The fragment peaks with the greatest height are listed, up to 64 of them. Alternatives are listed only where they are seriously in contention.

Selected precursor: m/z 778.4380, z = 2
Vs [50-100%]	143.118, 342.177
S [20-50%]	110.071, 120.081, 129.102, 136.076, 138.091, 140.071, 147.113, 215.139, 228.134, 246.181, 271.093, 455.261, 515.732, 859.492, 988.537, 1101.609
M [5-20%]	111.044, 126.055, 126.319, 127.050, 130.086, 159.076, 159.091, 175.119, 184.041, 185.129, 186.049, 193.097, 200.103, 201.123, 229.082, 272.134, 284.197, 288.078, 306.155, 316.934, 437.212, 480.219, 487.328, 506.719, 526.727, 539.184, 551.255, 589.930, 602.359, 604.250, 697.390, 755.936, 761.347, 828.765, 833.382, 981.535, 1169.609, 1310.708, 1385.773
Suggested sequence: [+57.0215]-IGNLLEKEDQIVK
Estimated confidence: 0.90
Other contenders: none
Modified residues: carbamidomethylation on the N-terminus
Explained intensity: 49%
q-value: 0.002
Protein match: Tetratricopeptide repeat-containing protein (SAMN05444388_1117, A0A1M5T6F1)
Species: Flavobacterium johnsoniae
Fragment assignments:
| m/z | ion |
|---|---|
| 129.102 | y1-H2O |
| 130.086 | y1-NH3 |
| 143.118 | a1 |
| 147.113 | y1 |
| 228.134 | b2 |
| 246.181 | y2 |
| 342.177 | b3 |
| 455.261 | b4 |
| 487.328 | y4 |
| 602.359 | y5 |
| 697.390 | b6 |
| 859.492 | y7 |
| 988.537 | y8 |
| 1101.609 | y9 |
| 1310.708 | b11 |
| 1385.773 | y12 |

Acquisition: Organism: Flavobacterium johnsoniae. Recorded for this sample: strain: CJ1827 (streptomycin-resistant derivative of ATCC 17061); material: cell lysate; medium: Casitone Yeast Extract (CYE); extract: anti-GFP co-immunoprecipitation after DSSO cross-linking. Cleaved with trypsin. Measured on Q Exactive Plus. Note that fragments of known charge are reported as if singly charged.